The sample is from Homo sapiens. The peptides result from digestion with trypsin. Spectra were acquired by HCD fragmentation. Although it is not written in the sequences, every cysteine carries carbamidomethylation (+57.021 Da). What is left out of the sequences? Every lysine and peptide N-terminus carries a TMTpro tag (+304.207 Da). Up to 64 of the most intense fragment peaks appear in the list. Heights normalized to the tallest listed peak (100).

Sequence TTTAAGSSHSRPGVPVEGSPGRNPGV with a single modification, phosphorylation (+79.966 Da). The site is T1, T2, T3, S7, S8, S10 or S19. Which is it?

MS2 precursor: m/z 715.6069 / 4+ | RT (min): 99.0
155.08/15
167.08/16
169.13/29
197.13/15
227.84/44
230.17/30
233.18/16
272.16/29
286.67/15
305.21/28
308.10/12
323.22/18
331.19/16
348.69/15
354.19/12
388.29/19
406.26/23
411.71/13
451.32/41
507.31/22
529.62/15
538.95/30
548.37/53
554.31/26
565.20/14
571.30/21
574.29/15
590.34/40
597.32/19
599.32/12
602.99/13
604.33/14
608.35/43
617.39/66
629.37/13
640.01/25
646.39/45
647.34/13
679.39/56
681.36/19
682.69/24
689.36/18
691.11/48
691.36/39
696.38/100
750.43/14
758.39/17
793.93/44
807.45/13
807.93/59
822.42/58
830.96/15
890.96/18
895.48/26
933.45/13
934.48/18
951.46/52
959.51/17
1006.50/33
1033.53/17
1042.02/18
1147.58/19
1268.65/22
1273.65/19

The modification sits at S19, so the peptide is TTTAAGSSHSRPGVPVEGS[Phospho]PGRNPGV. It is S19, and not S10, that fits b14+++ at 538.95, b15+++ at 571.30 and b14++ at 807.93. Putting the modification on S19 matches b14+++ at 538.95, b15+++ at 571.30 and b14++ at 807.93; putting it on S8 does not. For b14+++ at 538.95, b15+++ at 571.30 and b14++ at 807.93, S19 gives a match and placement on S7 gives none.

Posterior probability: 0.99
Annotation: int. PG at 155.08, int. VP-CO at 169.13, int. VP at 197.13, y3+ at 272.16, whole tag at 305.21, y7++ at 348.69, b1+ at 406.26, y9-H3PO4++ at 411.71, b2+ at 507.31, b14+++ at 538.95, b15+++ at 571.30, y12-H3PO4++ at 574.29, b3-H2O+ at 590.34, y6+ at 599.32, b16+++ at 604.33, b3+ at 608.35, b17+++ at 647.34, b4+ at 679.39, b11++ at 681.36, prec-H3PO4++++ at 691.11, prec-H3PO4++++ M+1 at 691.36, y7+ at 696.38, b5+ at 750.43, b13++ at 758.39, b6+ at 807.45, b14++ at 807.93, y9-H3PO4+ at 822.42, y18-H3PO4++ at 890.96, y19-H3PO4++ at 934.48, y10-H3PO4+ at 951.46, y21-H3PO4++ at 1006.50, b19-H3PO4++ at 1033.53, y22-H3PO4++ at 1042.02, y12-H3PO4+ at 1147.58